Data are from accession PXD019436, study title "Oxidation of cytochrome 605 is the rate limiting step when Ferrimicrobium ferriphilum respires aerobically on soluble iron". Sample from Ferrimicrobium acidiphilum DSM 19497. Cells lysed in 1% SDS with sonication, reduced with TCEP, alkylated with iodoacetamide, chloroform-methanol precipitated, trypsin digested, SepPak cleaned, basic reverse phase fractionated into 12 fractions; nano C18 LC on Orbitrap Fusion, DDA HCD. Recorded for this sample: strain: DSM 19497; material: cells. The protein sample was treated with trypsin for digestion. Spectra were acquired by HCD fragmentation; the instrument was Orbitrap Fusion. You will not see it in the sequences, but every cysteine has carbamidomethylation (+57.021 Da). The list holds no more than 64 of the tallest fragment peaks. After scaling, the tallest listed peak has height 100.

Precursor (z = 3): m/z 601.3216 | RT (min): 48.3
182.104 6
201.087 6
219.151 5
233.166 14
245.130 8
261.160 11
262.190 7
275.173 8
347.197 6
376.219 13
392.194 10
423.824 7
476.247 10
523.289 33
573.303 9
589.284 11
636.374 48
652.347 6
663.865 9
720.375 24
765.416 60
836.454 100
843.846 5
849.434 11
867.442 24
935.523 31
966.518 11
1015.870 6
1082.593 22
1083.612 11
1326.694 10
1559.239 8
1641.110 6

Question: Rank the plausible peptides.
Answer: FLSQPFFVAEIFTGAK
Probability correct: 99%
Other possibilities: none in contention

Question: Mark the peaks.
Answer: 275.173 [y3] | 376.219 [y4] | 523.289 [y5] | 636.374 [y6] | 765.416 [y7] | 836.454 [y8] | 935.523 [y9] | 1082.593 [y10] | 663.865 [y12 2+] | 261.160 [b2] | 476.247 [b4] | 573.303 [b5] | 720.375 [b6] | 867.442 [b7] | 966.518 [b8] | 849.434 [b7-H2O] | 233.166 [a2] | 201.087 [int(AE)] | 245.130 [int(PF)]

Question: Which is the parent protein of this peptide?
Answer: ATP synthase subunit beta (atpD1, A0A0D8FYN2), residues 420 to 435.

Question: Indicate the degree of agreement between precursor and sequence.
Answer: Compared with the calculated m/z (601.3223), the error amounts to -1.2 ppm.

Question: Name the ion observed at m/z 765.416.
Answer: At m/z 765.416: y7, corresponding to the last 7 residues (EIFTGAK), charge 1+.